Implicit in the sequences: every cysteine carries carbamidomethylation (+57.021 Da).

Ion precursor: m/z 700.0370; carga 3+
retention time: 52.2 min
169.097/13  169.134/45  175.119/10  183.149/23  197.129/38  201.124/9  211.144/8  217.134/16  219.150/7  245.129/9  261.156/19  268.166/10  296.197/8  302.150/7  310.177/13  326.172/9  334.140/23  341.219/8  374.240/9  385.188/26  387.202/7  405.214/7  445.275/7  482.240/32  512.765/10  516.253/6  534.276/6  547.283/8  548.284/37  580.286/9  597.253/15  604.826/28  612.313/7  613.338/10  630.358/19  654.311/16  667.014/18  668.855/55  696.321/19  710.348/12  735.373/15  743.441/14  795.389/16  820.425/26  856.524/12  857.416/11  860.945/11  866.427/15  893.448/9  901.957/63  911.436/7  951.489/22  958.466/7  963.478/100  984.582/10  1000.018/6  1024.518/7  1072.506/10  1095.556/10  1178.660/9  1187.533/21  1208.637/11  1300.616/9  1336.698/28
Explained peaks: 261.156: y3 +GGK; 374.240: y4 +L; 445.275: y5 +A; 630.358: y7 +GQ; 743.441: y8 +L; 856.524: y9 +L; 984.582: y10 +Q; 1178.660: y12 +GH; 735.373: y14²⁺ +CM; 820.425: y16²⁺ +GI; 901.957: y17²⁺ +Y; 951.489: y18²⁺ +V; 1000.018: y19²⁺ +P; 667.014: y19³⁺; 197.129: b2 +VP; 296.197: b3 +V; 893.448: y17-NH3²⁺; 169.134: a2
Proposed sequence: VPVYGICMGHQLLGQALGGK, secure
Formula: C93H152N26O25S2
Monoisotopic mass: 2097.0863 Da
Precursor mass error: +1.3 ppm
Share of listed intensity explained: 32%
Backbone bonds with an ion: 13 of 19
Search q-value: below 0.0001
Residues the ladder does not order: G5-I6, C7-M8, G9-H10, G14-Q15, G18-K20
Likely also present: GEHKQPAYLALQPFGTVPAVVDGDYK (4+, m/z 700.86): 310.177: y2; 580.286: b5; 597.253: y5; 696.321: y6; 795.389: y7; 866.427: y8; 911.436: b8; 963.478: y9; 1024.518: b9; 1095.556: b10; 1208.637: b11; 1336.698: b12

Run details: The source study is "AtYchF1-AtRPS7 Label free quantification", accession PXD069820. Source species: Arabidopsis thaliana. Label-free proteomics of Arabidopsis seedlings overexpressing AtYchF1 or AtRPS7 in their respective knockdown mutant backgrounds. Lines expressing interaction-deficient mutant forms are included to assess the functional significance of the YchF1–RPS7 interaction, with Columbia wild type as a control. Total protein from 11-day-old whole seedlings, chloroform-methanol precipitation, urea lysis, DTT/iodoacetamide, overnight tryptic digestion, C18 desalting; label-free LC-MS/MS on an Orbitrap Fusion Lumos. Conditions of this sample: material: whole seedlings; time: 11 days old. For digestion, trypsin was used. MS/MS on Orbitrap Fusion Lumos, fragmentation by HCD.